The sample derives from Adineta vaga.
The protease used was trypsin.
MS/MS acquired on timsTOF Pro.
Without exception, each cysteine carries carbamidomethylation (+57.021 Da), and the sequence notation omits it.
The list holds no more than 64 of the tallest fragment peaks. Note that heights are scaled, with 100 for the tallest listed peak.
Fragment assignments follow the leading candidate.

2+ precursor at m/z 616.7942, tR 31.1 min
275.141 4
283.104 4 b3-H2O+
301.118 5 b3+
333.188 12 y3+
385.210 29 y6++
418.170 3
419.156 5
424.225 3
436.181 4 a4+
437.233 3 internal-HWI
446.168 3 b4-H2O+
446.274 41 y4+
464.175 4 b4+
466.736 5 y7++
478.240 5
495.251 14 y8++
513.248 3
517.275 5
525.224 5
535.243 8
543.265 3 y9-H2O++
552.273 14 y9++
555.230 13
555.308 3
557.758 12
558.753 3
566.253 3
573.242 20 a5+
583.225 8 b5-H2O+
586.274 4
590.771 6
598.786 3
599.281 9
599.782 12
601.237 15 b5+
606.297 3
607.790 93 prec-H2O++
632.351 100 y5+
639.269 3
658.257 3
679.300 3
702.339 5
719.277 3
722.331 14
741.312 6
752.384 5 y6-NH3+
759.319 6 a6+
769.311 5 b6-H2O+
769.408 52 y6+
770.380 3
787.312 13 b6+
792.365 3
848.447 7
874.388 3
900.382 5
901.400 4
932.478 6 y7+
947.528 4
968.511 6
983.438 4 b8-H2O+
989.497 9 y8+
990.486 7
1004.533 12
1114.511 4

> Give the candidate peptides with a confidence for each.
ENGYHWITGR [almost certain, 99%]

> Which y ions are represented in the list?
y3, y4, y5, y6, y7, y8 and y9.

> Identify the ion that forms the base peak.
Peak at m/z 632.351, assigned y5+: the last 5 residues (WITGR), charge 1+.

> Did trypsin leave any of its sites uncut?
It has none.